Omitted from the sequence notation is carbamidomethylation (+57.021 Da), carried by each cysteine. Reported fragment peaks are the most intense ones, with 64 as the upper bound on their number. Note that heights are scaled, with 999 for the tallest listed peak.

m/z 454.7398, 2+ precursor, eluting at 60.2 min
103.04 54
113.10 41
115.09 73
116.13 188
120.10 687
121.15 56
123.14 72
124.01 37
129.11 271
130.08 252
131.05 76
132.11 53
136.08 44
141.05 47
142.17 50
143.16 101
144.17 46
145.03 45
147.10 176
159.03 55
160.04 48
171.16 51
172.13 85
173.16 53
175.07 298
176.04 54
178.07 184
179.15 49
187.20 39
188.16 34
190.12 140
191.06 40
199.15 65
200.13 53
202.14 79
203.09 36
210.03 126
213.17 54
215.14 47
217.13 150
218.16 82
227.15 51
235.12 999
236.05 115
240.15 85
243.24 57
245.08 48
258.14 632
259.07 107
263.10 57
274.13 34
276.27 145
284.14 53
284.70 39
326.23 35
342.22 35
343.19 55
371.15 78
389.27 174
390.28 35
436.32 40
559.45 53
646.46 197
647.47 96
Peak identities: y1 = 147.10, y2 = 276.27, y3 = 389.27, y5 = 559.45, y6 = 646.46, b2 = 263.10, y1-H2O = 129.11, y2-H2O = 258.14, b2-H2O = 245.08, a2 = 235.12, Imm-F = 120.10, y3 isotope = 390.28, y6 isotope = 647.47
Sequences that fit:
1. DFSGLLEK [very strong, 99%]
Chemical formula: C41H65N9O14
Monoisotopic mass: 907.4651 Da
Precursor mass error: -0.1 ppm
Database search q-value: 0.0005
Order not shown by the fragments: D1-F2, G4-L5

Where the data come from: Digestion was done with trypsin. Precursors were fragmented using HCD. Fragment tolerance: 0.5 m/z.